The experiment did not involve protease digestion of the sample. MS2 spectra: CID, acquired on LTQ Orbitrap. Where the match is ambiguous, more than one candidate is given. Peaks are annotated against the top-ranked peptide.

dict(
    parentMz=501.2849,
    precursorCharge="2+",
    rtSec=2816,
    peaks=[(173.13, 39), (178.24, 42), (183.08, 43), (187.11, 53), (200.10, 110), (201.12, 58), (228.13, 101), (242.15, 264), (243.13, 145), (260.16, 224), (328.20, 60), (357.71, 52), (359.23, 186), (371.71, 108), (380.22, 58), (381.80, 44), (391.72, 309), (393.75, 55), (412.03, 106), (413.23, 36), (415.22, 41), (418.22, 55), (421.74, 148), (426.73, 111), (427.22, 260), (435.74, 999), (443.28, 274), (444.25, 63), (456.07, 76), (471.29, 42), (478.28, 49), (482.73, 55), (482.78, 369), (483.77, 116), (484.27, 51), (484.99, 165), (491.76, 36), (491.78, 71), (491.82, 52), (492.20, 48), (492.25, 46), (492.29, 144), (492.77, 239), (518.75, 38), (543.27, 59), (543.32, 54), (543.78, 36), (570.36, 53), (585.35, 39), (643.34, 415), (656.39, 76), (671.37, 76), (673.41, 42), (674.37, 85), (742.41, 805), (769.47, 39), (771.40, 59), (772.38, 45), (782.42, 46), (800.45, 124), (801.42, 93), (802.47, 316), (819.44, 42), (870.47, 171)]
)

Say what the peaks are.
260.16 (y2 +QL); 359.23 (y3 +V); 674.37 (y6 +SDI); 802.47 (y7 +K); 200.10 (b2 +AQ); 328.20 (b3 +K); 643.34 (b6 +SDI); 742.41 (b7 +V); 371.71 (b7^2+); 870.47 (b8 +Q); 435.74 (b8^2+); 242.15 (y2-H2O); 243.13 (y2-NH3); 183.08 (b2-NH3); 426.73 (b8-H2O^2+); 427.22 (b8-NH3^2+); 492.77 (precursor-NH3^2+); 228.13 (int(VQ)); 415.22 (int(SDIV)); 444.25 (int(KSDI))

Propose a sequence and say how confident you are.
AQKSDIVQL
Probability: 99%

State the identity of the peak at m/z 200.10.
m/z 200.10 corresponds to b2, i.e. the first 2 residues (AQ), charge 1+.

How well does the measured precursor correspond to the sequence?
Calculated m/z 501.2849 implies an error of -0.1 ppm.

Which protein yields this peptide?
Vigilin (HDLBP, Q00341), residues 548 to 556.